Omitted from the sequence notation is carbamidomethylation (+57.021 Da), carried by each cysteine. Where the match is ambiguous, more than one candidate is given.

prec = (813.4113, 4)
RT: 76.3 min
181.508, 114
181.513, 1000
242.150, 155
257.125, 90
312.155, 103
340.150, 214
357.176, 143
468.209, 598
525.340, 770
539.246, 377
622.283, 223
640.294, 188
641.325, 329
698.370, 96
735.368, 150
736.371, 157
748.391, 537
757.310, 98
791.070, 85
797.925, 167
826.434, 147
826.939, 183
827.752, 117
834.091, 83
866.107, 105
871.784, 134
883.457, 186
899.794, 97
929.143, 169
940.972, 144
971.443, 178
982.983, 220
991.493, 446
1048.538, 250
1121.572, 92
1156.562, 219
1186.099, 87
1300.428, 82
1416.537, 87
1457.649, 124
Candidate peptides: {"(-17.03)-QDLQATLQQFITDNGVTLPDGTRDDPPLAK": "90%"}
PTMs: cyclisation to pyroglutamate on the N-terminus
Theoretical neutral mass: 3249.6154 Da
Error: +0.2 ppm
Observed mass: 3249.616 Da
Assigned peaks: y5 (525.340), y12++ (641.325), y14++ (748.391), y15++ (797.925), y16++ (826.434), y17++ (883.457), y18++ (940.972), y19++ (991.493), y21++ (1121.572), b3 (340.150), b4 (468.209), b5 (539.246), b6 (640.294), b10 (1156.562), y19-NH3++ (982.983), b6-H2O (622.283), b7-H2O (735.368), a3 (312.155), int LQ (242.150), int QQ (257.125), int DLQ (357.176), y16++ 13C (826.939)

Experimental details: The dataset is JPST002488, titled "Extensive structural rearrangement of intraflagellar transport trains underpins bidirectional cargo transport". The sample comes from Chlamydomonas reinhardtii. Sample conditions: strain: CC-4422 (dhc1b-3, mt+); genotype: dhc1b-3 temperature-sensitive dynein-2 heavy chain mutant; material: cilia; treatment: 34 °C for 10 hours, in situ DSSO cross-linking; medium: Tris-acetate-phosphate (TAP); extract: DSSO cross-linked peptides, size exclusion chromatography fraction; fraction: SEC A4. Enzymatic digestion was performed using trypsin. What were the spectra measured on? Orbitrap Eclipse.